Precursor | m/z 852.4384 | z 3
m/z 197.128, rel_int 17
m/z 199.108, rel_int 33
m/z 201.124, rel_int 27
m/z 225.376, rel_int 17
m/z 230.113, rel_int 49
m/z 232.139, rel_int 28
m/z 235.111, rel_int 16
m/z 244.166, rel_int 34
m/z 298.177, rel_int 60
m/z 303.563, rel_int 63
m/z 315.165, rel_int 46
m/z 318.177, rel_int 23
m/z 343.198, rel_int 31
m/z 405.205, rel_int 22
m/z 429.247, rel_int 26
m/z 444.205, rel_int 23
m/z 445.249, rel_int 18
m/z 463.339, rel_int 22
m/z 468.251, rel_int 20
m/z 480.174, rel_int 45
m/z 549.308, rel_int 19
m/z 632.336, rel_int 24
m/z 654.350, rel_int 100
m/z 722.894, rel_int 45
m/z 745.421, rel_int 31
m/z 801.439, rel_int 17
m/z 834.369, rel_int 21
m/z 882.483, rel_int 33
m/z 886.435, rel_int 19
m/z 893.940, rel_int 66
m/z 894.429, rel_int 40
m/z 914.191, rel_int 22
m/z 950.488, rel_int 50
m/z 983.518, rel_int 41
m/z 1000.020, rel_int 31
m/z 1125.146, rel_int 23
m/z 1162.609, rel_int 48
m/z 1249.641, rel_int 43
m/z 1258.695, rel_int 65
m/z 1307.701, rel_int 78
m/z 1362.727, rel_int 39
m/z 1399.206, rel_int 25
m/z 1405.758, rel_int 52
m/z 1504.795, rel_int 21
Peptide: ISGGLEVLAEKC[Trioxidation]PNLTHLNLSGNK
How sure: 80%
Observed mass: 2554.293 Da
Fragment assignments: 318.18 = y_3 | 405.21 = y_4 | 632.34 = y_6 | 745.42 = y_7 | 882.48 = y_8 | 983.52 = y_9 | 1307.70 = y_12 | 654.35 = y_12 2+ | 893.94 = y_16 2+ | 950.49 = y_17 2+ | 1000.02 = y_18 2+ | 201.12 = b_2 | 315.17 = b_4 | 549.31 = b_11 2+ | 480.17 = internal AEKC[Trioxidation]

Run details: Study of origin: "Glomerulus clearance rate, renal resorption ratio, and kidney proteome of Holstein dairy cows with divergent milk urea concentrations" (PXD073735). The specimen is from Bos taurus. Recorded for this sample: strain: German Holstein; material: kidney cortex and medulla; medium: total mixed ration, 15% crude protein. The proteins had been digested by trypsin. Data acquired on Q Exactive HF.